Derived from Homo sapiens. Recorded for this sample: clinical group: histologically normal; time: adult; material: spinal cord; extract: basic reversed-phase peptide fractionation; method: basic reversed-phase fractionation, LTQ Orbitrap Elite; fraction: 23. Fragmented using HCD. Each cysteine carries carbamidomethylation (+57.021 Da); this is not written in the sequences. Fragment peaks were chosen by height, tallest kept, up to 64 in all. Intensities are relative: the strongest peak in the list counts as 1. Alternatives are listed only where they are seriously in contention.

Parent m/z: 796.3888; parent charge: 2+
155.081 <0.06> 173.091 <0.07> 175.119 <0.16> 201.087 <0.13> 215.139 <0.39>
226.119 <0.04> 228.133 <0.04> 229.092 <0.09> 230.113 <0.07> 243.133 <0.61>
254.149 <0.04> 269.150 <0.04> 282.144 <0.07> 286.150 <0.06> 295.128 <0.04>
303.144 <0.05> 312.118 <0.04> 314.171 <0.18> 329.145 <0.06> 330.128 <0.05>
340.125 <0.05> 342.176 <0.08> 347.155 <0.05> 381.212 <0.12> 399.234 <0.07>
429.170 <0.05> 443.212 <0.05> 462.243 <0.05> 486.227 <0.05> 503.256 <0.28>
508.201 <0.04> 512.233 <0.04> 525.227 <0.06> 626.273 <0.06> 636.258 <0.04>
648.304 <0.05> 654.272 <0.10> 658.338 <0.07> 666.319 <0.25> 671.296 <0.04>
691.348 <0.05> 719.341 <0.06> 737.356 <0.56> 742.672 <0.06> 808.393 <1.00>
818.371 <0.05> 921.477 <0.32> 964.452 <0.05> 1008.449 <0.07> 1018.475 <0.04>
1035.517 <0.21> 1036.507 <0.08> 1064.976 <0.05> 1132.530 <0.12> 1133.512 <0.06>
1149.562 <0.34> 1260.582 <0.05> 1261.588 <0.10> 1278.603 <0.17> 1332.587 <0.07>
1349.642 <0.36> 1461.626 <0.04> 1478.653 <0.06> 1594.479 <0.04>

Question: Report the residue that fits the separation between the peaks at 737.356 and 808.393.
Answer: It works out to 71.037, which fits alanine (A) (residue mass 71.037).

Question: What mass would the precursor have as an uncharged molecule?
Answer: (m/z − 1.00728) × 2 = 1590.763 Da.

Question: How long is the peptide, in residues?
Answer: Peptide length = 14 residues.

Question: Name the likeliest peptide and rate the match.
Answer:
* LEAENNLAAYRQEA	confident, 99%

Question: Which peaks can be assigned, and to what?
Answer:
ion	m/z
y3 +QEA	347.16
y4 +R	503.26
y5 +Y	666.32
y6 +A	737.36
y7 +A	808.39
y8 +L	921.48
y9 +N	1035.52
y10 +N	1149.56
y11 +E	1278.60
y12 +A	1349.64
b2 +LE	243.13
b3 +A	314.17
b4 +E	443.21
b6 +NN	671.30
y2-H2O	201.09
y3-H2O	329.15
y3-NH3	330.13
y4-NH3	486.23
y5-H2O	648.30
y6-H2O	719.34
y10-NH3	1132.53
y11-H2O	1260.58
y11-NH3	1261.59
b6-NH3	654.27
a2	215.14
internal-NL	228.13
internal-NN	229.09
internal-NNL	342.18
internal-AENN	429.17
internal-AAYR	462.24

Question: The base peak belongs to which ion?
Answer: The peak at m/z 808.393 comes from y7, that is, the last 7 residues (AAYRQEA), charge 1+.